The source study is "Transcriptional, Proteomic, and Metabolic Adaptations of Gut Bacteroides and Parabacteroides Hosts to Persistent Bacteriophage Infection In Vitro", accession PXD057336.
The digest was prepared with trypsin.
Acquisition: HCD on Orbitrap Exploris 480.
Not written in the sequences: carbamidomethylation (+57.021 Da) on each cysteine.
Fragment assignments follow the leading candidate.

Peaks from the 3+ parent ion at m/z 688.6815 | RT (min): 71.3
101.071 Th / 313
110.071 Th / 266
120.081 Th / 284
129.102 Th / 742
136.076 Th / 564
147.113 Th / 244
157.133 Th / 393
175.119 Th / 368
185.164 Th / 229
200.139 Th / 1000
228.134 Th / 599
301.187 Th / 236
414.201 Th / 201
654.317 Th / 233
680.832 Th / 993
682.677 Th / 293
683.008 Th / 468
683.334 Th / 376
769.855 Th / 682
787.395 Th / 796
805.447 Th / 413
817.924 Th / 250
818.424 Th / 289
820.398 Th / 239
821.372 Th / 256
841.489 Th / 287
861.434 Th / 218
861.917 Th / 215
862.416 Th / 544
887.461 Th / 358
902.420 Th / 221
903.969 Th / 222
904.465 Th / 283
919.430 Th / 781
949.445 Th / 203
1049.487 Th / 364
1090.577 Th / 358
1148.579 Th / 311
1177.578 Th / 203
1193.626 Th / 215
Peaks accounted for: 787.40 (y7), 683.01 (prec-NH3+++), 175.12 (y1), 1049.49 (y9), 887.46 (b9), 101.07 (a1), 682.68 (prec-H2O+++), 818.42 (y15++ iso1), 120.08 (imm. F), 904.47 (y17++ iso1), 817.92 (y15++), 903.97 (y17++), 902.42 (y8), 1177.58 (y10)
Proposed sequence: QETASASLVKFDPEGITDR
Confidence in the match: probable, 90%
Next best: none
Modified residues: none
Elemental formula: C88H142N24O33
Precursor error: +2.7 ppm
Matched intensity: 30%
Backbone bonds with an ion: 7 of 18
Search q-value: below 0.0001
Residues the ladder does not order: Q1-E2, T3-A4, S5-V9, P13-D18